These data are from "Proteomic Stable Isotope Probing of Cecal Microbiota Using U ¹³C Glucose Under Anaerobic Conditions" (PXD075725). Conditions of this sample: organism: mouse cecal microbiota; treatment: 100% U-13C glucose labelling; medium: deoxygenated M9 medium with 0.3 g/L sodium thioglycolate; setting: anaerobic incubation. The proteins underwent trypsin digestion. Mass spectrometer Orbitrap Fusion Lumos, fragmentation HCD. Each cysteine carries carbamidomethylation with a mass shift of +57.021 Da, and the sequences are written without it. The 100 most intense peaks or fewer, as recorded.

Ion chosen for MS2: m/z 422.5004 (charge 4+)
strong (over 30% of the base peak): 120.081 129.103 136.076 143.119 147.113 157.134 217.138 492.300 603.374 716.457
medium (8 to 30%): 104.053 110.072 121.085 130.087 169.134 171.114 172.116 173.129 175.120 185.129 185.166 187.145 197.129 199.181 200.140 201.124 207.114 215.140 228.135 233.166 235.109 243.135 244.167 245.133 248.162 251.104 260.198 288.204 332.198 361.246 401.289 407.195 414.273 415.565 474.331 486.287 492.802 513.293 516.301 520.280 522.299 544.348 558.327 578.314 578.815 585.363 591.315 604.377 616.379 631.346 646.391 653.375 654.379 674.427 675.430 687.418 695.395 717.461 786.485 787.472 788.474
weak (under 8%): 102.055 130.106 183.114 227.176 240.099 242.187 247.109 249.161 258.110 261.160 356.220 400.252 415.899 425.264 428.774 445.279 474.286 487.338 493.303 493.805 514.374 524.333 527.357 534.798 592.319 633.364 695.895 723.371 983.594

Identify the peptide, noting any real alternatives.
IALKYDPVDKVNAIK [99%]

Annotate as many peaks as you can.
y1-H2O 129.103, immonium Y 136.076, y1 147.113, y9(2+) 492.300, a2 157.134, y1-NH3 130.087, y9(2+)+i 492.802, y7 787.472, y12(2+) 695.395, b2 185.129, y2 260.198, y11(2+) 631.346, y7+i 788.474, y5 544.348, y12(2+)+i 695.895, y9 983.594, y2-H2O 242.187, y4 445.279, y9(2+)+3i 493.805, y1-H2O+i 130.106, y9(2+)+2i 493.303

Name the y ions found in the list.
y1, y2, y4, y5, y7, y9, y11 and y12.

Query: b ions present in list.
b2.